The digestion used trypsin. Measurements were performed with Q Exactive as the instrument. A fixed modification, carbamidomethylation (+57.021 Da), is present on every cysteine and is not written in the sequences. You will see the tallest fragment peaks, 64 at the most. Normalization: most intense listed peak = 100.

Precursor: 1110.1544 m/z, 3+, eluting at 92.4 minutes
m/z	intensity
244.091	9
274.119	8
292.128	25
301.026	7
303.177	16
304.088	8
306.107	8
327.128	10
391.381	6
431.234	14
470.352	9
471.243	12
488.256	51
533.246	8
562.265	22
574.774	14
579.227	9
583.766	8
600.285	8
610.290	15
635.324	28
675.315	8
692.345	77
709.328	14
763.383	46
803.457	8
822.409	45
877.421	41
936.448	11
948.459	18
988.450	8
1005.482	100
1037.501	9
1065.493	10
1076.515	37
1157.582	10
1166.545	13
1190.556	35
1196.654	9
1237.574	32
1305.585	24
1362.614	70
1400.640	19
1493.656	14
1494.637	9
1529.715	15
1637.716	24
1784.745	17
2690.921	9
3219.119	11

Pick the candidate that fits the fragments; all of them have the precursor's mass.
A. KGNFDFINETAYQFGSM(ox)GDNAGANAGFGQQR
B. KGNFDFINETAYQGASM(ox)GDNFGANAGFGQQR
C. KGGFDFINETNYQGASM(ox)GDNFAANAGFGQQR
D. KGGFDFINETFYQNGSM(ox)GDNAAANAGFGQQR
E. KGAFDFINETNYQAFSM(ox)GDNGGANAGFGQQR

A

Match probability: 99%
Fragment matches: 303.177 = y2, 431.234 = y3, 488.256 = y4, 635.324 = y5, 692.345 = y6, 763.383 = y7, 877.421 = y8, 948.459 = y9, 1005.482 = y10, 1076.515 = y11, 1190.556 = y12, 1305.585 = y13, 1362.614 = y14, 562.265 = b5, 709.328 = b6, 822.409 = b7, 936.448 = b8, 1065.493 = b9, 533.246 = b9^2, 1166.545 = b10, 583.766 = b10^2, 1237.574 = b11, 1400.640 = b12, 675.315 = y6-NH3, 988.450 = y10-NH3, 574.774 = b10-H2O^2, 610.290 = b11-H2O^2, 1037.501 = a9, 244.091 = int(NE), 292.128 = int(YQ)